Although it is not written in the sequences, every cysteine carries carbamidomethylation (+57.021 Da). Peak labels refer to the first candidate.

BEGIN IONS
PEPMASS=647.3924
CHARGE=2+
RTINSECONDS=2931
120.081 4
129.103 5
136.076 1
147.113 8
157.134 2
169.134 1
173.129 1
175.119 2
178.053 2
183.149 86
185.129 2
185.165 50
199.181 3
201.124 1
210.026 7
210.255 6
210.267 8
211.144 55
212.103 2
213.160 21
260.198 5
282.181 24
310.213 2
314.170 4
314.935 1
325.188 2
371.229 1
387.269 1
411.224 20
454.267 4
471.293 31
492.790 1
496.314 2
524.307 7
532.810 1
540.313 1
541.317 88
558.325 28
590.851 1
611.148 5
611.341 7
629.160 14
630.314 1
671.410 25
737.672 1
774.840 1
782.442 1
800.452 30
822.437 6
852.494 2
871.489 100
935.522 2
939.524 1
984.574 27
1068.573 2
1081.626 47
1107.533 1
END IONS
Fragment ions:
y1-H2O: 129.103
y1: 147.113
internal LA-CO: 157.134
internal IS-CO: 173.129
internal PL-CO: 183.149
internal LA: 185.129
a2: 185.165
internal IS: 201.124
internal PL: 211.144
internal PN: 212.103
b2: 213.160
y2: 260.198
internal PLA: 282.181
b3: 310.213
internal LAE: 314.170
internal PNL: 325.188
internal PLAE: 411.224
y4-NH3: 454.267
y4: 471.293
y9²⁺: 492.790
internal PLAEI: 524.307
y5-H2O: 540.313
y10²⁺: 541.317
y5: 558.325
y11²⁺: 590.851
internal PLAEIS: 611.341
y6: 671.410
y7-H2O: 782.442
y7: 800.452
y8: 871.489
y9: 984.574
y10: 1081.626
Proposed peptide: IVPLAEISPNLK (secure)
Mods: none | Precursor mass error: -0.1 ppm | Bond coverage: 10 of 11 | Taxon: Synechocystis sp. | Neutral mass: 1292.770 Da | Residues whose order the peaks leave open: P9-N10

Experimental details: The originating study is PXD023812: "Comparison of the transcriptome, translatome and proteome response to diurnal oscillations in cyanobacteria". This one is from Synechocystis sp. PCC 6803 substr. GT-I. Recorded for this sample: strain: PCC 6803 substrain GT-I; material: cells; medium: BG-11; setting: turbidostat photobioreactor, artificial day-night light regime, 7% CO2. Enzymatic digestion was performed using trypsin. For these measurements the instrument was Q Exactive HF and fragmentation was done by HCD.